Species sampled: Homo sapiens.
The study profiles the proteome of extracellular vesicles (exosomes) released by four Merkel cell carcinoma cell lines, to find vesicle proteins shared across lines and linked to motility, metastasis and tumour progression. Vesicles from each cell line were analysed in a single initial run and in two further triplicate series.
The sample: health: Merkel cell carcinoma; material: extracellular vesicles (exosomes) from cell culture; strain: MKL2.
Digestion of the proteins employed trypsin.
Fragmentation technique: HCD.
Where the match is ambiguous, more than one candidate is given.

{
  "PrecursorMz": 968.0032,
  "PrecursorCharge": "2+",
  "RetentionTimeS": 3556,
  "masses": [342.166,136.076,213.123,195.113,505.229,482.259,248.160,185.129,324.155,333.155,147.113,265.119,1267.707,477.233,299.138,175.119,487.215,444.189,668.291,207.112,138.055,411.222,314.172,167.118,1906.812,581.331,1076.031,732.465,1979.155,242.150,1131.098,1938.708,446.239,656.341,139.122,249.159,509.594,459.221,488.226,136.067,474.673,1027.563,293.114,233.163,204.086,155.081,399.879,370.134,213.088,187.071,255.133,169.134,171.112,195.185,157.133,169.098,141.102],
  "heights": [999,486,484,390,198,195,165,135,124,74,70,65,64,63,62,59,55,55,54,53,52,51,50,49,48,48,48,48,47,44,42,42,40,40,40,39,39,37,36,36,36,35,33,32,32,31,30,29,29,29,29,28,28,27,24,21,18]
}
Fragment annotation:
m/z 136.076: imm. Y
m/z 147.113: y1
m/z 171.112: internal VA
m/z 185.129: a2
m/z 187.071: internal GE
m/z 195.113: b2-18
m/z 213.123: b2
m/z 242.150: internal LQ
m/z 248.160: y2
m/z 265.119: internal YT
m/z 293.114: internal EY
m/z 314.172: a3
m/z 324.155: b3-18
m/z 333.155: internal NAF
m/z 342.166: b3
m/z 411.222: y3
m/z 446.239: internal NAFL
m/z 477.233: a4
m/z 482.259: y4
m/z 487.215: b4-18
m/z 505.229: b4
m/z 581.331: y5
m/z 668.291: b5
m/z 1267.707: y11
Top candidate: [+42.0106]-LGEYYLQNAFLVAYTK, 99%
Formula: C93H135N19O26
Monoisotopic mass: 1933.9826 Da
Matched intensity: 76%
Cleavages seen: 9 of 15
Residues whose order the peaks leave open: L1-G2, L6-L11